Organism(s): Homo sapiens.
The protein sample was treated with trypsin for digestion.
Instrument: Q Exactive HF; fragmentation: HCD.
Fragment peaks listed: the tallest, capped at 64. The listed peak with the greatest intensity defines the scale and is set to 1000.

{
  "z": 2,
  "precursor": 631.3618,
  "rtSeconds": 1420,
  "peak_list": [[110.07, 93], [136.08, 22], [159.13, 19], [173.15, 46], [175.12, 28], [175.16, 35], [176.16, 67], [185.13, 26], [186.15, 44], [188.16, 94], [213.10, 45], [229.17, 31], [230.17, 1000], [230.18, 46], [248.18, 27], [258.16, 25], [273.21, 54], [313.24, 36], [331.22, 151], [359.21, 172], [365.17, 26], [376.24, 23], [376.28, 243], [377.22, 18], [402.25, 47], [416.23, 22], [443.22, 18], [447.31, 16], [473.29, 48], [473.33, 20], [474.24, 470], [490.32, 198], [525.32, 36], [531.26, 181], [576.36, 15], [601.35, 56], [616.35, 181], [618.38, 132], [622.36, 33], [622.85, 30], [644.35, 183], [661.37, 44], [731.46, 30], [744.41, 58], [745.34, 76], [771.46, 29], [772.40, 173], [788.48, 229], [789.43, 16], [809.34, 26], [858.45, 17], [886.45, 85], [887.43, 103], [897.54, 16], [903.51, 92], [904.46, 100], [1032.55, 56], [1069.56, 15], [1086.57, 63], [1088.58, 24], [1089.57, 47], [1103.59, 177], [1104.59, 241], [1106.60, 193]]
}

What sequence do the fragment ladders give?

The precursor has m/z 631.3618 and charge 2+, which gives a neutral mass of 1260.709 Da.

The y ions, taken from the C-terminus, build up from water plus a proton (19.018):
y1 376.28: +357.26 = K(+229.16)
y2 490.32: +114.04 = N
y3 618.38: +128.06 = Q
y4 731.46: +113.08 = L/I
y5 788.48: +57.02 = G
y6 903.51: +115.03 = D
Mass difference, last y ion to MH+: 358.21 = E with the terminal +229.16

b ions in order from the N-terminus, measured from a proton (1.007):
b1 359.21: +358.20 = E with the terminal +229.16
b2 474.24: +115.03 = D
b3 531.26: +57.02 = G
b4 644.35: +113.09 = L/I
b5 772.40: +128.05 = Q
b6 886.45: +114.05 = N
Last b ion to whole peptide (MH+, less water): 357.26 = K(+229.16)

Matched to (+229.16)-EDGLQNK(+229.16), 1260.708 Da calc. The mass differences alone cannot distinguish L from I.

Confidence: 99%
Identified fragments: 376.28 y1 +K(+229.16) | 490.32 y2 +N | 618.38 y3 +Q | 731.46 y4 +L | 788.48 y5 +G | 903.51 y6 +D | 359.21 b1 +(+229.16)-E | 474.24 b2 +D | 531.26 b3 +G | 644.35 b4 +L | 772.40 b5 +Q | 886.45 b6 +N | 473.29 y2-NH3 | 601.35 y3-NH3 | 771.46 y5-NH3 | 331.22 a1 | 616.35 a4 | 744.41 a5 | 858.45 a6 | 622.36 parent-H2O^2 | 622.85 parent-NH3^2 | 230.17 whole tag